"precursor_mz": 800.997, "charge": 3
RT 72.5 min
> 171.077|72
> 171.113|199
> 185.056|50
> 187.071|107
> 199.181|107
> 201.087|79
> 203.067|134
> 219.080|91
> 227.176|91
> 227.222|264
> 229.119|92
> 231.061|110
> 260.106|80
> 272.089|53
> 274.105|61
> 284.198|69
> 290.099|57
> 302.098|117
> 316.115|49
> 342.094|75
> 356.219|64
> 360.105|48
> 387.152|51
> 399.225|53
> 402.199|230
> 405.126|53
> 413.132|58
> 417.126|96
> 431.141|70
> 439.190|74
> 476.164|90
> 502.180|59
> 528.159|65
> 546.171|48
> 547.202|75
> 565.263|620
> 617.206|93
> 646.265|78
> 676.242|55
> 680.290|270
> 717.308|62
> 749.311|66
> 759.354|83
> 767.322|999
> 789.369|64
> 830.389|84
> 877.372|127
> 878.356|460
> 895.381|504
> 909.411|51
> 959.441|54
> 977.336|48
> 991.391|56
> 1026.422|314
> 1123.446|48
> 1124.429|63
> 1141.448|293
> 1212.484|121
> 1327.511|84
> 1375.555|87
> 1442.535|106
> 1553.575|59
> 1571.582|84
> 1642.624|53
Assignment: GIIDSSDAAEDDADMQSDYN[Ammonia-loss]GTK (more likely than not)
Peak identities: 402.199 [y_4], 565.263 [y_5], 680.290 [y_6], 767.322 [y_7], 895.381 [y_8], 1026.422 [y_9], 1141.448 [y_10], 1212.484 [y_11], 1327.511 [y_12], 1442.535 [y_13], 1571.582 [y_14], 1642.624 [y_15], 171.113 [b_2], 284.198 [b_3], 399.225 [b_4], 759.354 [b_8], 830.389 [b_9], 959.441 [b_10], 1375.555 [b_14], 749.311 [y_7-H2O], 877.372 [y_8-H2O], 878.356 [y_8-NH3], 439.190 [y_8-H2O++], 1123.446 [y_10-H2O], 1124.429 [y_10-NH3], 1553.575 [y_14-H2O], 185.056 [DS-H2O internal], 187.071 [DA internal], 199.181 [II-CO internal], 201.087 [AE internal], 203.067 [DS internal], 227.176 [II internal], 229.119 [ID internal], 231.061 [DD internal], 260.106 [MQ internal], 272.089 [DSS-H2O internal], 274.105 [SDA internal], 290.099 [DSS internal], 302.098 [DDA internal], 316.115 [AED internal], 342.094 [EDD-H2O internal], 360.105 [EDD internal], 387.152 [DAAE internal], 405.126 [DSSD internal], 417.126 [DDAD internal], 431.141 [AEDD internal]

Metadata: The origin of the sample is Danio rerio. The digesting enzyme was trypsin. Method used for fragmentation: HCD.